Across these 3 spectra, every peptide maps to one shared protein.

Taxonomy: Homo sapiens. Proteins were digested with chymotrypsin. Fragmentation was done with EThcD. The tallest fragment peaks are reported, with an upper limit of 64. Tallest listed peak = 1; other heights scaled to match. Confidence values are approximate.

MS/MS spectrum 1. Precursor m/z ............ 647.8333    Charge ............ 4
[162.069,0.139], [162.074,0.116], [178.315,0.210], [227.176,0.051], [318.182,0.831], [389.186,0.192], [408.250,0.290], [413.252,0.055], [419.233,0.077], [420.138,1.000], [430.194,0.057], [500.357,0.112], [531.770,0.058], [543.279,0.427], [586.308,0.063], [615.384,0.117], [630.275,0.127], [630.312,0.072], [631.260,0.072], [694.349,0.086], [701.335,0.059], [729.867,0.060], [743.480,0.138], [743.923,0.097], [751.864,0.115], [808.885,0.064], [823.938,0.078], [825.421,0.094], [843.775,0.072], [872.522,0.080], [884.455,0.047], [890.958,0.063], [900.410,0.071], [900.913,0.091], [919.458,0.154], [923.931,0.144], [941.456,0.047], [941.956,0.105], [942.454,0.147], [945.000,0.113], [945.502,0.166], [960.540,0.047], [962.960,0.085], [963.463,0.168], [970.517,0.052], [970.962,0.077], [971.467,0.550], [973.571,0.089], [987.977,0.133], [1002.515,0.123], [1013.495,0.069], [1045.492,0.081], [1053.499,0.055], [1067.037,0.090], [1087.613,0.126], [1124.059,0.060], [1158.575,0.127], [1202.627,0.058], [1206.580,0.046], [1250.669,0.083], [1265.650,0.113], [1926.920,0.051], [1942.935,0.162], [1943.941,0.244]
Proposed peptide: KQLIDKETNDRKC[Carbamidomethyl]LEDENARL
Est. probability: 0.99
Labelled peaks: 1053.499 y(17)²⁺ | 586.308 z(5) | 701.335 z(6) +D | 694.349 z(11)²⁺ | 751.864 z(12)²⁺ +D | 808.885 z(13)²⁺ +N | 923.931 z(15)²⁺ +ET | 987.977 z(16)²⁺ +K | 1045.492 z(17)²⁺ +D | 1158.575 z(19)²⁺ +LI | 500.357 c(4) | 615.384 c(5) +D | 743.480 c(6) +K | 872.522 c(7) +E | 973.571 c(8) +T | 1087.613 c(9) +N | 743.923 c(12)²⁺ +DRK | 823.938 c(13)²⁺ +C[Carbamidomethyl] | 945.000 c(15)²⁺ +LE | 1002.515 c(16)²⁺ +D | 1067.037 c(17)²⁺ +E | 1124.059 c(18)²⁺ +N | 825.421 c(20)³⁺ +AR | 942.454 y(8)-NH3 | 945.502 c(15)²⁺+i

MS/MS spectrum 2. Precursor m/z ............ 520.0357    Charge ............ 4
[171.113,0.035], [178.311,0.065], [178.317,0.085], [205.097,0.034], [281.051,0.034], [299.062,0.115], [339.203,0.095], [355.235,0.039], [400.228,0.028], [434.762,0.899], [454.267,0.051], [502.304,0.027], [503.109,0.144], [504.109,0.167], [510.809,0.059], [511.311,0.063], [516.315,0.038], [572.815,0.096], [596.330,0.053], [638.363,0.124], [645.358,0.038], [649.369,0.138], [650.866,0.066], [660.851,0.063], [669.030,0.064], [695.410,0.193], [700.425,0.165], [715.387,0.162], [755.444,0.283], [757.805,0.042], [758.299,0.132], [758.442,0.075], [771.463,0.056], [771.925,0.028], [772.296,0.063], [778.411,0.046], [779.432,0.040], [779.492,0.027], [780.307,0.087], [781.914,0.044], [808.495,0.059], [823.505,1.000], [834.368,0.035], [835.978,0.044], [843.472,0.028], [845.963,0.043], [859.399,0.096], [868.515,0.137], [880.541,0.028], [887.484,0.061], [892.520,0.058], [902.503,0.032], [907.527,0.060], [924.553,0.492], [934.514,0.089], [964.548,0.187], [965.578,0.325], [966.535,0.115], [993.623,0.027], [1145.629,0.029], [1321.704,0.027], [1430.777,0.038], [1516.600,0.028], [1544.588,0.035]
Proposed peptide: EQIKELEKEREKILEY
Est. probability: 0.99
Labelled peaks: 649.369 z(5) | 778.411 z(6) +E | 934.514 z(7) +R | 596.330 z(9)²⁺ +KE | 660.851 z(10)²⁺ +E | 781.914 z(12)²⁺ +EL | 845.963 z(13)²⁺ +K | 902.503 z(14)²⁺ +I | 966.535 z(15)²⁺ +Q | 516.315 c(4) | 645.358 c(5) +E | 758.442 c(6) +L | 887.484 c(7) +E | 572.815 c(9)²⁺ +KE | 650.866 c(10)²⁺ +R | 715.387 c(11)²⁺ +E | 779.432 c(12)²⁺ +K | 835.978 c(13)²⁺ +I | 892.520 c(14)²⁺ +L | 638.363 c(15)³⁺ +E | 1321.704 z(10)+H

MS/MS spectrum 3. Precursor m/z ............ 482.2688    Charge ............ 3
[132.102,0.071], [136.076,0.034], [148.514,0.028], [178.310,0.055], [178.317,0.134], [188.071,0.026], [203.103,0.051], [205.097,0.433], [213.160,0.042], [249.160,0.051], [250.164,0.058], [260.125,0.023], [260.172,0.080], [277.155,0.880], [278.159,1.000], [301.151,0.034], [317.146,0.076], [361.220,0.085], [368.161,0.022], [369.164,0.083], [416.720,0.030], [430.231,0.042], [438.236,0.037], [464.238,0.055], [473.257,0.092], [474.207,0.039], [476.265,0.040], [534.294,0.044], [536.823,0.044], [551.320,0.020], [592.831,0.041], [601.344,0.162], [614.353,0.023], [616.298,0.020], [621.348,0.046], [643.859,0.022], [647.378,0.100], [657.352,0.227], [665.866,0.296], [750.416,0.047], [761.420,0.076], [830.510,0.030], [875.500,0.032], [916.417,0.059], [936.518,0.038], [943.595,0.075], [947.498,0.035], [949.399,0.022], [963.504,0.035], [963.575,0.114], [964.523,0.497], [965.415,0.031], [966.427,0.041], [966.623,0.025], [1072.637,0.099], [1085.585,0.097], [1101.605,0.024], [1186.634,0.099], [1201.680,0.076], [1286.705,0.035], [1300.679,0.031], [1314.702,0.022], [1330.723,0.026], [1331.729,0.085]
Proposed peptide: KNTKIEVLEEEL
Est. probability: 0.99
Labelled peaks: 132.102 y(1) +L | 1101.605 y(9) | 616.298 z(5) | 1085.585 z(9) | 1186.634 z(10) +T | 1300.679 z(11) +N | 592.831 b(10)²⁺ | 657.352 b(11)²⁺ +E | 260.172 c(2) +KN | 361.220 c(3) +T | 830.510 c(7) | 943.595 c(8) +L | 1072.637 c(9) +E | 536.823 c(9)²⁺ | 1201.680 c(10) +E | 601.344 c(10)²⁺ | 1330.723 c(11) +E | 665.866 c(11)²⁺ | 476.265 prec-H2O³⁺

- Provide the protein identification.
  Desmoplakin (DSP, P15924).